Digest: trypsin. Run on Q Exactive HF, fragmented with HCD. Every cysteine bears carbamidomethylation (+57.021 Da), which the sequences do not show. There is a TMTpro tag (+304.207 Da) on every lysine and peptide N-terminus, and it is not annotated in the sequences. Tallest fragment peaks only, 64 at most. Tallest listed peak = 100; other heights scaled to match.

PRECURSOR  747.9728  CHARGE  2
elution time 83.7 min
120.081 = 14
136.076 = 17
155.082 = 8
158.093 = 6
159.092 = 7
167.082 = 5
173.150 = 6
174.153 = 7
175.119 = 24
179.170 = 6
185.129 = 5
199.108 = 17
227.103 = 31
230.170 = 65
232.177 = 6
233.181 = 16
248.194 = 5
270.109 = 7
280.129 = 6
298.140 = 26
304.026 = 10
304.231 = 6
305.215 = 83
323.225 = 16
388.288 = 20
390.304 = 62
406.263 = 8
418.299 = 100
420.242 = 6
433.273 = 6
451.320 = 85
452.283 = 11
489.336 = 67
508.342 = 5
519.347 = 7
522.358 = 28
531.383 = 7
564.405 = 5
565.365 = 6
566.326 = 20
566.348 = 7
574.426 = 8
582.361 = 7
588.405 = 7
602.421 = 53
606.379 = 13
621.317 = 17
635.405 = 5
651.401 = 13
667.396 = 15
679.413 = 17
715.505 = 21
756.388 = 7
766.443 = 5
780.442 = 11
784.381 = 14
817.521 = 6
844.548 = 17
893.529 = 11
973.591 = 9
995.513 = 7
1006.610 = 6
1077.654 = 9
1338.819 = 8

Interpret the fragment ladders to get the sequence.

The precursor m/z of 747.9728 at charge 2+ translates to a neutral mass of 1493.931 Da.

y ladder from the C-terminus, baseline water + proton = 19.018:
y1 451.320: +432.302 = K(+304.21)
y2 522.358: +71.038 = A
y3 651.401: +129.043 = E
y4 780.442: +129.041 = E
y5 893.529: +113.087 = L/I
y6 1006.610: +113.081 = L/I
y7 1077.654: +71.044 = A
Remainder from the last y ion to MH+: 417.28 = L/I with the terminal +304.21

b-ion series, N-terminus onward, starting at 1.007 (a proton):
b1 418.299: +417.292 = L/I with the terminal +304.21
b2 489.336: +71.037 = A
b3 602.421: +113.085 = L/I
b4 715.505: +113.084 = L/I
b5 844.548: +129.043 = E
b6 973.591: +129.043 = E
Final b -> MH+ less water: 503.34 = possibly A + K(+304.21)

For the matched peptide, IALLEEAK, the calculated mass is 1493.931 Da. The mass differences alone cannot distinguish L from I.

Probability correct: 99%
What each peak is:
418.299	b1
451.320	y1
305.215	tag ion
489.336	b2
390.304	a1
602.421	b3
522.358	y2
715.505	b4
844.548	b5
651.401	y3
780.442	y4
893.529	y5
973.591	b6
1077.654	y7
574.426	a3
1006.610	y6
185.129	internal AL